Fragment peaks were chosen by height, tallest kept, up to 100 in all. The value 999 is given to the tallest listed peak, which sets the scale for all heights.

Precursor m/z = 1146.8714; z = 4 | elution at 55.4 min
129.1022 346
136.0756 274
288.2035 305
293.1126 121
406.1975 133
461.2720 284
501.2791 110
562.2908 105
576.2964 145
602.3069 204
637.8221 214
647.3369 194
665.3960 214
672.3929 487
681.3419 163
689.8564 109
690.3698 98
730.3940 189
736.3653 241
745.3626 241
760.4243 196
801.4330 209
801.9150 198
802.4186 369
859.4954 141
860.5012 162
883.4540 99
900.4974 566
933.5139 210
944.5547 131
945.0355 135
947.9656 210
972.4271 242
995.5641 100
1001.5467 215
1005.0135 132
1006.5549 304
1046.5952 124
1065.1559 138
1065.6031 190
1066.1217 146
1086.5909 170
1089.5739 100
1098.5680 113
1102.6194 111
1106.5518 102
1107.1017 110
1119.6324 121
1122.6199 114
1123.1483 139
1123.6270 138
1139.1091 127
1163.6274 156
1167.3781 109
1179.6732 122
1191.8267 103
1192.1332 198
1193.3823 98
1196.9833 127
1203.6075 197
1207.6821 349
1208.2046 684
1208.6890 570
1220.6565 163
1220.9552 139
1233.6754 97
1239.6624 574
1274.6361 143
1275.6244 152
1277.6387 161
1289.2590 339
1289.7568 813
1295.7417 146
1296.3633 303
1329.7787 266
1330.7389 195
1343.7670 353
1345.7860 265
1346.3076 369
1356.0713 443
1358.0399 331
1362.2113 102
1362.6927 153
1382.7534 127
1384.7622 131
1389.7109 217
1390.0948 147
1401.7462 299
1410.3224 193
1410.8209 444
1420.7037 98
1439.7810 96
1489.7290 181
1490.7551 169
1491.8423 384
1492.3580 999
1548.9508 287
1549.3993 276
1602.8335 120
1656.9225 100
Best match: LRMLTDAVTSDASQIYELYGIDIKPKWFPLLFVLADGKEK (0.99)
Modified residues: none; Monoisotopic mass: 4583.4390 Da; Precursor error: +3.8 ppm; Protein: Transcriptional regulator, MarR family with acetyltransferase activity (Amuc_0834, B2UQD2); Protein positions: 16-55; Organism: Akkermansia muciniphila; Observed mass: 4583.456 Da; Residues the ladder does not order: L1-D6, S10-D11, L18-Y19, G20-K24, P25-F28, P29-L30, G37-K40
Marked peaks: {"461.2720": "y4", "576.2964": "y5", "647.3369": "y6", "760.4243": "y7", "859.4954": "y8", "1006.5549": "y9", "1119.6324": "y10", "1329.7787": "y12", "665.3960": "y12 2+", "944.5547": "y16 2+", "1207.6821": "y21 2+", "1345.7860": "y23 2+", "1491.8423": "y25 2+", "730.3940": "b6", "801.4330": "b7", "900.4974": "b8", "1001.5467": "b9", "501.2791": "b9 2+", "1203.6075": "b11", "602.3069": "b11 2+", "1274.6361": "b12", "637.8221": "b12 2+", "681.3419": "b13 2+", "1489.7290": "b14", "745.3626": "b14 2+", "1602.8335": "b15", "801.9150": "b15 2+", "883.4540": "b16 2+", "947.9656": "b17 2+", "129.1022": "y1-H2O", "1102.6194": "y10-NH3", "736.3653": "b14-H2O 2+", "406.1975": "int(IYE)", "136.0756": "immonium Y", "802.4186": "b15 2+ isotope"}

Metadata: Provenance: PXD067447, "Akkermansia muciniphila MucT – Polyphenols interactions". Organism of origin: Akkermansia muciniphila ATCC BAA-835. The sample: strain: MucT (ATCC BAA-835); material: cells; medium: basal medium; treatment: vehicle control; time: 21 h. The digestion used trypsin. Acquisition: HCD on Orbitrap Exploris 480.